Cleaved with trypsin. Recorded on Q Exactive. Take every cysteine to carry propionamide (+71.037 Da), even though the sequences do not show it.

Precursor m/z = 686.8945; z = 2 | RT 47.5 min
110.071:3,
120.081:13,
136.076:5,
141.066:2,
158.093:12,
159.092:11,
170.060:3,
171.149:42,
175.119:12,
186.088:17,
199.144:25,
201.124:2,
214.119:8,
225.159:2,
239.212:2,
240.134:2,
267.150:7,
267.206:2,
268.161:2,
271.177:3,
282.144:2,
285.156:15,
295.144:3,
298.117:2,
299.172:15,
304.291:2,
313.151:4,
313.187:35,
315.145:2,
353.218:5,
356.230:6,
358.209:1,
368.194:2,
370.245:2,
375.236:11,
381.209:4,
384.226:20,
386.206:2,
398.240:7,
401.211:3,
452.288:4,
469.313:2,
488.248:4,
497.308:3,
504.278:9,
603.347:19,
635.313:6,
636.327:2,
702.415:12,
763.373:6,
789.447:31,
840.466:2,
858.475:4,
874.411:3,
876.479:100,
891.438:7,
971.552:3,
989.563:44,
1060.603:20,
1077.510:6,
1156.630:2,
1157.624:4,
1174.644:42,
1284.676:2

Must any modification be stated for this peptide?
No, none.

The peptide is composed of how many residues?
The peptide is 13 residues long.

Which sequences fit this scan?
VVNALSSVVESLR (confidence 99%)

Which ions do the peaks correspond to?
876.479 = y8, 989.563 = y9, 1174.644 = y11, 171.149 = a2, 313.187 = b3, 789.447 = y7, 199.144 = b2, 1060.603 = y10, 384.226 = b4, 603.347 = y5, 186.088 = internal NA, 299.172 = internal NAL, 285.156 = internal VNA, 175.119 = y1, 158.093 = y1-NH3, 702.415 = y6, 375.236 = y3, 504.278 = y4, 214.119 = internal VN, 398.240 = internal VNAL, 356.230 = a4, 858.475 = y8-H2O, 1157.624 = y11-NH3, 271.177 = y2-NH3, 971.552 = y9-H2O, 497.308 = b5, 201.124 = internal LS, 1156.630 = y11-H2O, 386.206 = internal NALS, 469.313 = a5, 358.209 = y3-NH3
Another precursor seems to contribute: FFWQQFSPER [z=2] - 295.144 = b2, 488.248 = y4, 635.313 = y5, 763.373 = y6, 891.438 = y7, 1077.510 = y8